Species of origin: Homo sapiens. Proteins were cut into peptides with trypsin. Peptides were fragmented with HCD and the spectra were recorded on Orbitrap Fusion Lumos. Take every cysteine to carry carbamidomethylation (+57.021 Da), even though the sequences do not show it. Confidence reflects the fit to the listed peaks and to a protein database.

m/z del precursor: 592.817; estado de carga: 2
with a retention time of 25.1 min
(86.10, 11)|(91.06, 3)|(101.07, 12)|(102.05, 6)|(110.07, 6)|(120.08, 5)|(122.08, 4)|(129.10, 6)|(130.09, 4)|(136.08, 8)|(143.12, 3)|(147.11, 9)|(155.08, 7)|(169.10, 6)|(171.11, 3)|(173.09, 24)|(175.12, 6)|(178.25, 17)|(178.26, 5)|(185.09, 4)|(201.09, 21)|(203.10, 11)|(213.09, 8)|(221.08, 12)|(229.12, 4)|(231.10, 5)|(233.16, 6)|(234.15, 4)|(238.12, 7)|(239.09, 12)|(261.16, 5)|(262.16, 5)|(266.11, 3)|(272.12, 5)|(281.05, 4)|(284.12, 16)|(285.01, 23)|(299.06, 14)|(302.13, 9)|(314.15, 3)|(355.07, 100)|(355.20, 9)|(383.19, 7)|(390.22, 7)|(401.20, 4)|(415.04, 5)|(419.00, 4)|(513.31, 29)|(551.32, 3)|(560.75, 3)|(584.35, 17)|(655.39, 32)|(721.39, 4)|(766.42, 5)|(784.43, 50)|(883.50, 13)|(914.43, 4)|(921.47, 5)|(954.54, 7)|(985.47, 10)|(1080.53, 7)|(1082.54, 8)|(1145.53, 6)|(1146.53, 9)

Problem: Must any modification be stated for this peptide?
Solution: None.

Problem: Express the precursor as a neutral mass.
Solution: 1183.619 Da, from (m/z − 1.00728) × 2.

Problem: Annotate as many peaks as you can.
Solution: 175.12 is y1, 513.31 is y5, 584.35 is y6, 655.39 is y7, 784.43 is y8, 883.50 is y9, 954.54 is y10, 231.10 is b2, 302.13 is b3, 401.20 is b4, 766.42 is y8-H2O, 213.09 is b2-H2O, 284.12 is b3-H2O, 383.19 is b4-H2O, 102.05 is a1, 203.10 is a2, 272.12 is int EAA, 86.10 is Imm-L/I

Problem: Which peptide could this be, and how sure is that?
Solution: ETAVEAAPALGR [99%]

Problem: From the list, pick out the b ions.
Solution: b2, b3 and b4.

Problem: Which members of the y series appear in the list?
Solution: y1, y5, y6, y7, y8, y9 and y10.